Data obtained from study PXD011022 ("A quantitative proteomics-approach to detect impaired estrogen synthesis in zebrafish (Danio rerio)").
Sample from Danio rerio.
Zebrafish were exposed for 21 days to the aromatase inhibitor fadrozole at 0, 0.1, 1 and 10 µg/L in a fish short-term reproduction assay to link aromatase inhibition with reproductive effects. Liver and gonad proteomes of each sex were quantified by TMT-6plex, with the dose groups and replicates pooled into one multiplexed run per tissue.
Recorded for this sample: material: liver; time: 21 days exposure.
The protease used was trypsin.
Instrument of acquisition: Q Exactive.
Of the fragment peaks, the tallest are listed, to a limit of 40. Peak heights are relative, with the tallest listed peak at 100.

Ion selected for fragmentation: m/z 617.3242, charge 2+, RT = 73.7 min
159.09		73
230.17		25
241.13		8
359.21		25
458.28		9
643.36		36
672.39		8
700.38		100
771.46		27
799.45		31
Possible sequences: {"(+229.16)-EVGQGVWVM": "high, 99%"}
Chemical formula: C53[13C]4H89N12[15N]O15S | Calculated mass: 1232.6426 Da | Error: -7.1 ppm | Share of listed intensity explained: 98% | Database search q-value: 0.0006 | Taxon: Danio rerio
Interpreted peaks: 359.21: b1, 458.28: b2, 643.36: b4, 700.38: b5, 799.45: b6, 672.39: a5, 771.46: a6, 159.09: immonium W, 230.17: tag ion